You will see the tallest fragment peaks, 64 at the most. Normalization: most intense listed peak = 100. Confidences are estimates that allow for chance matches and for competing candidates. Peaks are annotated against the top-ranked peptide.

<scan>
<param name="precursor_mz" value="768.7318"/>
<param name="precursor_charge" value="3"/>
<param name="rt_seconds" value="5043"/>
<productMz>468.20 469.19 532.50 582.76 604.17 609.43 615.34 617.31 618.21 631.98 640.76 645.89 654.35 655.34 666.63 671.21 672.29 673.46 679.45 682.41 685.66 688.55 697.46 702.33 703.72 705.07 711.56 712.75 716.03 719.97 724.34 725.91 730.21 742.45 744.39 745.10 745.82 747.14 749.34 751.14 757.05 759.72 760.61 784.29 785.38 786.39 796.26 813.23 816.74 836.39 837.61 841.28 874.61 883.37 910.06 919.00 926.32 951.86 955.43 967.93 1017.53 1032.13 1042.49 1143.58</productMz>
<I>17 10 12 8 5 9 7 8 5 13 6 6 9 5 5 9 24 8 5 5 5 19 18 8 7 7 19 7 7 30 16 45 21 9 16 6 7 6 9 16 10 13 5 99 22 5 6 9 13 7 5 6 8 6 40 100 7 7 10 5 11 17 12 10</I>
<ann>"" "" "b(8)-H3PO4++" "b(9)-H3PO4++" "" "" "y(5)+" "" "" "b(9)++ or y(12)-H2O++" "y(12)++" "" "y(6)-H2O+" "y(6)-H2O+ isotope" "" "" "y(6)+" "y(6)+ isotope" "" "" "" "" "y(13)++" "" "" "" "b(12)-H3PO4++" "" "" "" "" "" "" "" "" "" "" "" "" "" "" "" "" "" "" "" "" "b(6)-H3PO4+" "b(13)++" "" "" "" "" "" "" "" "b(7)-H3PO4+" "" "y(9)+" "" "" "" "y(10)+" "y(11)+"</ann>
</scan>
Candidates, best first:
- [TMT6plex]-QVS[Phospho]ASELHTSGILGPETLR: moderate, 70%
- [TMT6plex]-QVSAS[Phospho]ELHTSGILGPETLR: very weak, 25%
The peaks do not settle the modification site.

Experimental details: The biological material was derived from Homo sapiens. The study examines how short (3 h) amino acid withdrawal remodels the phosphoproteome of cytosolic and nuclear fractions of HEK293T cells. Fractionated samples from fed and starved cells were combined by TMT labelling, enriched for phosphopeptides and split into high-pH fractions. The sample: strain: HEK293T; material: cells; extract: phosphopeptide enrichment (Fe-NTA); fraction: 5. Protease used: trypsin. Instrument = Orbitrap Fusion Lumos; fragmentation = CID. MS2 resolution: low (0.5 m/z tolerance).